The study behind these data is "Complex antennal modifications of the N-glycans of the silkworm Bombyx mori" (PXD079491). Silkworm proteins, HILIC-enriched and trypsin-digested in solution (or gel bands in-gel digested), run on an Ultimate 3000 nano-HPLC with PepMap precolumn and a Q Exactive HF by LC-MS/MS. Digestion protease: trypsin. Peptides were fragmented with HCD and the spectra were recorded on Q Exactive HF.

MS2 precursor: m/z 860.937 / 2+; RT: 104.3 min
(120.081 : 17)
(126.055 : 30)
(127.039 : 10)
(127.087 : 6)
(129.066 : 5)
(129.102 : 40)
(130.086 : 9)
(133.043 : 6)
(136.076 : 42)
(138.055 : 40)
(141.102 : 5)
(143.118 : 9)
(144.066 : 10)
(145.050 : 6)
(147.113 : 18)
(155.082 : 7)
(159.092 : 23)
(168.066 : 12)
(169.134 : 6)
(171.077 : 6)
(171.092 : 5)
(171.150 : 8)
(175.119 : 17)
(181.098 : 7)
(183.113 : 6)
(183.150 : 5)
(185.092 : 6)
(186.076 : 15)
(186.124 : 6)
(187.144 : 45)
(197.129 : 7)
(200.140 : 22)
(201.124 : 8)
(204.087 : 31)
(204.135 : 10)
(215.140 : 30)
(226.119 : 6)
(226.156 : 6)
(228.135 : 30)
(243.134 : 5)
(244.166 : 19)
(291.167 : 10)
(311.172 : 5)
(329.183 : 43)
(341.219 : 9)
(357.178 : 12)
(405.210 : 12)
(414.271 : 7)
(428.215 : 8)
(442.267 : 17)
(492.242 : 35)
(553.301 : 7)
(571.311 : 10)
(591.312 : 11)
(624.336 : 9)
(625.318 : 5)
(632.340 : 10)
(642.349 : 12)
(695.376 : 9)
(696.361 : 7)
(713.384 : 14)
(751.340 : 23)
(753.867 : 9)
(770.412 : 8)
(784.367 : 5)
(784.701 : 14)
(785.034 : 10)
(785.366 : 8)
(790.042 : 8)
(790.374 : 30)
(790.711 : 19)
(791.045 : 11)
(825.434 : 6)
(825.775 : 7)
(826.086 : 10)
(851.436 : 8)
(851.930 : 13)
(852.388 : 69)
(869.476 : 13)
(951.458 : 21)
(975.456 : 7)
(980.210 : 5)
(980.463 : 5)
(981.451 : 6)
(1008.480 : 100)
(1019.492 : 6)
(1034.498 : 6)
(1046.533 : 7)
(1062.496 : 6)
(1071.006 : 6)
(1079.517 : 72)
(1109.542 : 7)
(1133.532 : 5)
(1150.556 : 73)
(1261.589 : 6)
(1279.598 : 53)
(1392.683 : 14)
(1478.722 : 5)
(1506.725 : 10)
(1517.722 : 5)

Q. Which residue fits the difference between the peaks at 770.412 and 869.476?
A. The separation is 99.064, consistent with valine (V) at residue mass 99.068.

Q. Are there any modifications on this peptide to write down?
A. Yes. What should be reported: carbamidomethylation on C11.

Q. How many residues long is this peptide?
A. Its length is 17 residues.

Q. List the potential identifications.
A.
* TLNLEAAGVTC(+57.02)VSNSGK [99%]

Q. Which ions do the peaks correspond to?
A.
129.066 → int AG
129.102 → y1-H2O
130.086 → y1-NH3
133.043 → immonium C(cam)
147.113 → y1
183.113 → int VT-H2O
186.124 → y2-H2O
187.144 → a2
197.129 → b2-H2O
200.140 → int LN-CO
201.124 → int VT
204.135 → y2
215.140 → b2
228.135 → int LN
243.134 → int LE
291.167 → y3
311.172 → b3-H2O
329.183 → b3
341.219 → int LNL
357.178 → int NLE
405.210 → y4
414.271 → a4
428.215 → int NLEA
442.267 → b4
492.242 → y5
553.301 → b5-H2O
571.311 → b5
591.312 → y6
624.336 → b6-H2O
625.318 → b6-NH3
642.349 → b6
695.376 → b7-H2O
696.361 → b7-NH3
713.384 → b7
751.340 → y7
753.867 → y15++
770.412 → b8
851.930 → prec-H2O++
852.388 → y8
869.476 → b9
951.458 → y9
1008.480 → y10
1062.496 → y11-NH3
1079.517 → y11
1133.532 → y12-NH3
1150.556 → y12
1261.589 → y13-H2O
1279.598 → y13
1392.683 → y14
1506.725 → y15
1517.722 → b15

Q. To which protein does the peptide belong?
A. thioredoxin-disulfide reductase (NADPH) (A0A8R2LXS3), residues 329 to 345; number of other genes with the same peptide: 6.

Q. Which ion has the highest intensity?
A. Identity of m/z 1008.480: y10 - the last 10 residues (GVTCVSNSGK), charge 1+.

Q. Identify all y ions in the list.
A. y1, y2, y3, y4, y5, y6, y7, y8, y9, y10, y11, y12, y13, y14 and y15.